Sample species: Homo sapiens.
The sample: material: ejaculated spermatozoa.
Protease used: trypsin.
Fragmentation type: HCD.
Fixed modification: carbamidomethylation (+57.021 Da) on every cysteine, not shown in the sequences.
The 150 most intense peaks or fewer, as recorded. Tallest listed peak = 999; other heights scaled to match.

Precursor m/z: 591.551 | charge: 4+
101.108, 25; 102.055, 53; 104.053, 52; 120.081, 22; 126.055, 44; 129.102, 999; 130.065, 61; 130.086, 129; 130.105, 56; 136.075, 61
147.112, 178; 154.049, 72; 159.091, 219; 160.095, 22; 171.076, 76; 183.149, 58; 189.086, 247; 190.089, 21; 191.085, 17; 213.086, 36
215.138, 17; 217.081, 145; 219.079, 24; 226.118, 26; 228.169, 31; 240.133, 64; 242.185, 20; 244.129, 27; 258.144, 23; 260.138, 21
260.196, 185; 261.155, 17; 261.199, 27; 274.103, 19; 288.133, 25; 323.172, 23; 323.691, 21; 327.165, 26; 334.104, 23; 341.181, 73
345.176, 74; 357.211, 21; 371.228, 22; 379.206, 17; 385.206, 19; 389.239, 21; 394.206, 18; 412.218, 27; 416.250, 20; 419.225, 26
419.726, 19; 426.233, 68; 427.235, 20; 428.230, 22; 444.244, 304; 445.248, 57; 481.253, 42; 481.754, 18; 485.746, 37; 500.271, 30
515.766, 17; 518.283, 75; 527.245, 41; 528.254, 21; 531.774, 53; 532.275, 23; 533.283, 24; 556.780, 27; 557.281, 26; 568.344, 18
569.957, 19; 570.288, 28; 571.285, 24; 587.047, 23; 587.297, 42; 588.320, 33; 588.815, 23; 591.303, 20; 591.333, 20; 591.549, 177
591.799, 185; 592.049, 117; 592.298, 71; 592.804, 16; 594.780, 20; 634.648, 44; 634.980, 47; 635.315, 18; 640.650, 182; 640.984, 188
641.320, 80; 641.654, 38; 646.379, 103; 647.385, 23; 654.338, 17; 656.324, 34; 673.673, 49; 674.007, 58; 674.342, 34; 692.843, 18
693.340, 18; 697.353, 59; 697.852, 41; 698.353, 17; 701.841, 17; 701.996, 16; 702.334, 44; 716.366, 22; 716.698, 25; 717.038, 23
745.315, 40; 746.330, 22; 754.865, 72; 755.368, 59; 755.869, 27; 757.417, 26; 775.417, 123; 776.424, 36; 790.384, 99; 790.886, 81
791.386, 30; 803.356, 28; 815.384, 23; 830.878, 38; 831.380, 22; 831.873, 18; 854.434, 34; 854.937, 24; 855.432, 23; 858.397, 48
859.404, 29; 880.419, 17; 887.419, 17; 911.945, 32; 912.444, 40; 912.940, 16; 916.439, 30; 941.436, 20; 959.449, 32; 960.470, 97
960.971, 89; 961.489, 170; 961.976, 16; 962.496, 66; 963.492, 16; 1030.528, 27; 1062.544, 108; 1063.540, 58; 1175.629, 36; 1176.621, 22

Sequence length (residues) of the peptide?
20 residues long.

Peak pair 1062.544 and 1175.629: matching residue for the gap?
The residue matching the gap of 113.085 is leucine or isoleucine (L/I), residue mass 113.084.

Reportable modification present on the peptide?
No modification to report.

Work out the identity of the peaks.
Imm-K = 101.108, Imm-E = 102.055, Imm-M = 104.053, y1-H2O+ = 129.102, y1-NH3+ = 130.086, y1-H2O+ isotope = 130.105, y1+ = 147.112, Imm-W = 159.091, Imm-W isotope = 160.095, a2+ = 189.086, a2+ isotope = 190.089, SM-CO internal = 191.085, PD internal = 213.086, LT internal = 215.138, b2+ = 217.081, SM internal = 219.079, KV internal = 228.169, EK-H2O internal = 240.133, y2-H2O+ = 242.185, DK internal = 244.129, EK internal = 258.144, TW-CO internal = 260.138, y2+ = 260.196, y2+ isotope = 261.199, ADS internal = 274.103, TW internal = 288.133, y5++ = 323.691, b3-H2O+ = 327.165, DSM internal = 334.104, PDK internal = 341.181, b3+ = 345.176, EKV internal = 357.211, y3-H2O+ = 371.228, y6-H2O++ = 379.206, y3+ = 389.239, PDKA internal = 412.218, a4+ = 416.250, b8-H2O++ = 419.225, b8-H2O++ isotope = 419.726, b4-H2O+ = 426.233, b4-H2O+ isotope = 427.235, b8++ = 428.230, b4+ = 444.244, b4+ isotope = 445.248, y7++ = 481.253, y7++ isotope = 481.754, b9++ = 485.746, y4-H2O+ = 500.271, y4+ = 518.283, PDKAD internal = 527.245, y8++ = 531.774, y8++ isotope = 532.275, y14+++ = 569.957, y14+++ isotope = 570.288, precursor-H2O++++ = 587.047, precursor-NH3++++ = 587.297, y9++ = 588.320, precursor++++ = 591.549, precursor++++ isotope = 591.799, precursor++++ 2nd isotope = 592.049, precursor++++ 3rd isotope = 592.298, b11++ = 594.780, y16+++ = 640.650, y16+++ isotope = 640.984, y16+++ 2nd isotope = 641.320, y16+++ 3rd isotope = 641.654, y5+ = 646.379, y5+ isotope = 647.385, b6+ = 656.324, y17+++ = 673.673, y17+++ isotope = 674.007, y17+++ 2nd isotope = 674.342, b13-H2O++ = 692.843, b13-H2O++ isotope = 693.340, y11++ = 697.353, y11++ isotope = 697.852, y11++ 2nd isotope = 698.353, b13++ = 701.841, b18+++ = 701.996, y18+++ = 716.366, y18+++ isotope = 716.698, y18+++ 2nd isotope = 717.038, y12++ = 754.865, y12++ isotope = 755.368, y12++ 2nd isotope = 755.869, y6+ = 775.417, y6+ isotope = 776.424, y13++ = 790.384, y13++ isotope = 790.886, y13++ 2nd isotope = 791.386, y14++ = 854.434, y14++ isotope = 854.937, y14++ 2nd isotope = 855.432, y15++ = 911.945, y15++ isotope = 912.444, y15++ 2nd isotope = 912.940, y16++ = 960.470, y16++ isotope = 960.971, y7+ = 961.489, y7+ isotope = 962.496, y7+ 2nd isotope = 963.492, y8+ = 1062.544, y8+ isotope = 1063.540, y9+ = 1175.629

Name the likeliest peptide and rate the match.
SEKVPDKADSMLTWEKEELK
Conf.: 99%
Next best: none found

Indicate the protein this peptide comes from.
Tektin-like protein 1 (TEKTL1, Q8IYK2), residues 188 to 207.

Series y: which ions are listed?
y1, y2, y3, y4, y5, y6, y7, y8, y9, y11, y12, y13, y14, y15, y16, y17 and y18.

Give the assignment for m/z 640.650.
The peak at m/z 640.650 is y16+++: the last 16 residues (PDKADSMLTWEKEELK), charge 3+.